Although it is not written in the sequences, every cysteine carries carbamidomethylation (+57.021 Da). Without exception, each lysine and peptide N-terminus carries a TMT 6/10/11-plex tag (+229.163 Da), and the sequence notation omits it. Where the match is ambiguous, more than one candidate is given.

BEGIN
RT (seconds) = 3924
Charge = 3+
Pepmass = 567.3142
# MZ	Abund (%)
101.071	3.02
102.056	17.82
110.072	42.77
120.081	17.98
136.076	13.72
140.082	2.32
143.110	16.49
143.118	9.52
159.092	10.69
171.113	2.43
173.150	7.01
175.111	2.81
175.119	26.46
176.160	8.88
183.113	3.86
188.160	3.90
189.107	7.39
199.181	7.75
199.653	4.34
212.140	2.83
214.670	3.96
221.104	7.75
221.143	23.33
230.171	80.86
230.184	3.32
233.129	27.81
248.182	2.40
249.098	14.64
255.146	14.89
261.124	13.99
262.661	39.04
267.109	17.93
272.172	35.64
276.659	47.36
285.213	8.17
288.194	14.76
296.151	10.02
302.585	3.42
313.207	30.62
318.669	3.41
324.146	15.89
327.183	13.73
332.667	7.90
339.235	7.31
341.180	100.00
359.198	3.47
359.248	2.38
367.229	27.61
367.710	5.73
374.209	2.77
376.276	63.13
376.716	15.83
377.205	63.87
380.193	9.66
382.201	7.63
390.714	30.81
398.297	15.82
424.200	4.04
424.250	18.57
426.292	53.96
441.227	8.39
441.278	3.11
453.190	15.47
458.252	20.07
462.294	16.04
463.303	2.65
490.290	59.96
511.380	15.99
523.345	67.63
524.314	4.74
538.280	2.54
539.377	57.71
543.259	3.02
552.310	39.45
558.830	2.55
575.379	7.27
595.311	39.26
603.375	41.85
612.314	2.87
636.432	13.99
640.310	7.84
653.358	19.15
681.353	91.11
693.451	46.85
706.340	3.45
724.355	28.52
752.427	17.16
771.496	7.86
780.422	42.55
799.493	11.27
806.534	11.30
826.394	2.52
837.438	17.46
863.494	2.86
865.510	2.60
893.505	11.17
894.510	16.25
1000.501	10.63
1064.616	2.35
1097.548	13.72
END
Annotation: 102.056 [imm(E)], 110.072 [imm(H)], 136.076 [imm(Y)], 159.092 [imm(W)], 175.119 [y1], 230.171 [whole tag], 255.146 [y2-NH3], 272.172 [y2], 374.209 [int IPY], 377.205 [b1], 380.193 [int IEH], 426.292 [b2-CH4SO], 441.227 [y3-NH3], 453.190 [int EHW], 458.252 [y3], 462.294 [a2], 490.290 [b2], 539.377 [b3-CH4SO], 543.259 [int YIEH], 575.379 [a3], 595.311 [y4], 603.375 [b3], 636.432 [b4-CH4SO], 640.310 [int PYIEH], 653.358 [y10-H2O^2+], 706.340 [y5-H2O], 724.355 [y5], 799.493 [b5-CH4SO], 826.394 [int PYIEHW], 837.438 [y6], 863.494 [b5], 1000.501 [y7], 1097.548 [y8]
Call: M[Oxidation]LIPYIEHWPR [99%]
PTMs: oxidation on M1 | Chemical formula: C78[13C]4H123N18[15N]O18S | Matched intensity: 41% | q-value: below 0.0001

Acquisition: The sample material stems from Mus musculus. Sample conditions: material: skeletal muscle. For digestion, trypsin was used. Data were collected on Q Exactive HF.